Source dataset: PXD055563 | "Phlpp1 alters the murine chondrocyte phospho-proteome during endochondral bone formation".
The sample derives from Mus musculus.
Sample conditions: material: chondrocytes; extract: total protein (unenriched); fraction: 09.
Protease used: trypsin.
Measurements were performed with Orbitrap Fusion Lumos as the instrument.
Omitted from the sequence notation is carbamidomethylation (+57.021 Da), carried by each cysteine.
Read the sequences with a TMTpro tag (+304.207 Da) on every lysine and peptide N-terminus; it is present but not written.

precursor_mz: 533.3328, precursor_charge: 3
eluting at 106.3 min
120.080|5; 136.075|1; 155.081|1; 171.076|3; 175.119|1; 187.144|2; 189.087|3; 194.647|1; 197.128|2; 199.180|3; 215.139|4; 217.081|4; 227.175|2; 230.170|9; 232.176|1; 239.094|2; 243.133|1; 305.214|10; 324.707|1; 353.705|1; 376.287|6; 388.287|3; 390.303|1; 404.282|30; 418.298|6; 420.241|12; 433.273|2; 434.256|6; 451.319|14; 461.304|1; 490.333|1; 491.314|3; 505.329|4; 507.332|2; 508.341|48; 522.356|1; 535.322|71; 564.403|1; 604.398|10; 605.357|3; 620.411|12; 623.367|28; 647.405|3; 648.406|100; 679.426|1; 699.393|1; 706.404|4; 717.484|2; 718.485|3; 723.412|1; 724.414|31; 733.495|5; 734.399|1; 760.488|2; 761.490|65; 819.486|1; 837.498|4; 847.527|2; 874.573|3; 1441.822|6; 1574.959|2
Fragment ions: 187.144 int IT-CO, 189.087 int TD-CO, 197.128 int IT-H2O, 199.180 int IL-CO, 215.139 int IT, 217.081 int TD, 227.175 int IL, 305.214 whole tag, 353.705 y4-H2O++, 376.287 a1+, 404.282 b1+, 451.319 y1+, 490.333 y2-H2O+, 491.314 y2-NH3+, 507.332 a2+, 508.341 y2+, 535.322 b2+, 605.357 y3-H2O+, 620.411 a3+, 623.367 y3+, 648.406 b3+, 706.404 y4-H2O+, 724.414 y4+, 733.495 a4+, 761.490 b4+, 819.486 y5-H2O+, 837.498 y5+, 874.573 b5+
Possible identities: {"VMILITDGK": 0.99}
Modified residues: only the fixed ones
Formula: C60[13C]14H130N12[15N]4O19S
Error: -0.3 ppm
Protein match: Collagen alpha-1(XII) chain (Col12a1, Q60847)
Residues: 544-552
Stretches of unproven order: none